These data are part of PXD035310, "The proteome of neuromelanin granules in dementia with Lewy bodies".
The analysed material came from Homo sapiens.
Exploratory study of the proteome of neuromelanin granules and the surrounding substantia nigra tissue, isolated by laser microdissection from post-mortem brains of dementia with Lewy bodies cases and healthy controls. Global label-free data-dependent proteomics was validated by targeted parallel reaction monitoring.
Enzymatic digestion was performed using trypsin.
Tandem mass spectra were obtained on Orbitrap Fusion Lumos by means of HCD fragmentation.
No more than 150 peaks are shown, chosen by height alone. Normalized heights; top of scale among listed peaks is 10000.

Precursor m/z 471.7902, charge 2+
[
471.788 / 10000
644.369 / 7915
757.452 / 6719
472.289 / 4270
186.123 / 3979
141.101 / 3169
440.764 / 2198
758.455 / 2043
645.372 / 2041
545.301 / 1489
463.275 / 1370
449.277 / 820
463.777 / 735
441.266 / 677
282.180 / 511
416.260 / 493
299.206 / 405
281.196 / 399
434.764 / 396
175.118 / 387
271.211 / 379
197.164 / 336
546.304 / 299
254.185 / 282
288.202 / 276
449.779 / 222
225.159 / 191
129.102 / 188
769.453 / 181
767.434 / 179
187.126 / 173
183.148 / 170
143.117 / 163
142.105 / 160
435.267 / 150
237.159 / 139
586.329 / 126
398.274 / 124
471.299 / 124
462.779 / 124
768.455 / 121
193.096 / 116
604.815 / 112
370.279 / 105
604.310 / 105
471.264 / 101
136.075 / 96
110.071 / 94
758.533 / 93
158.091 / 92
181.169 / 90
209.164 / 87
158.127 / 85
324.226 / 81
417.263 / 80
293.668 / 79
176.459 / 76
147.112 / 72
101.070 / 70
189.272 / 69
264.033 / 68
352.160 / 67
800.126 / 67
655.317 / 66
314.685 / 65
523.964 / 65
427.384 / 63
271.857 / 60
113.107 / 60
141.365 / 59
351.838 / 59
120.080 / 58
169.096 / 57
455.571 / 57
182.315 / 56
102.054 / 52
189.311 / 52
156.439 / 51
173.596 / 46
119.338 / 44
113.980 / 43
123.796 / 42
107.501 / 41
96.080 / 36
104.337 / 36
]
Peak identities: 101.070 imm. Q, 102.054 imm. E, 158.091 y1-NH3, 158.127 a1, 175.118 y1, 186.123 b1, 187.126 b1 iso1, 271.211 a2, 281.196 b2-H2O, 282.180 b2-NH3, 288.202 y2, 299.206 b2, 370.279 a3, 398.274 b3, 416.260 y3, 417.263 y3 iso1, 462.779 precursor-H2O++, 463.275 precursor-NH3++, 463.777 precursor-NH3++ iso1, 471.788 precursor++, 472.289 precursor++ iso1, 545.301 y4, 546.304 y4 iso1, 644.369 y5, 645.372 y5 iso1, 757.452 y6, 758.455 y6 iso1, 768.455 b6
Putative IDs: {"(cam)-KLVEQLR": "60%", "K(cam)LVEQLR": "30%"}
Measured neutral mass: 941.566 Da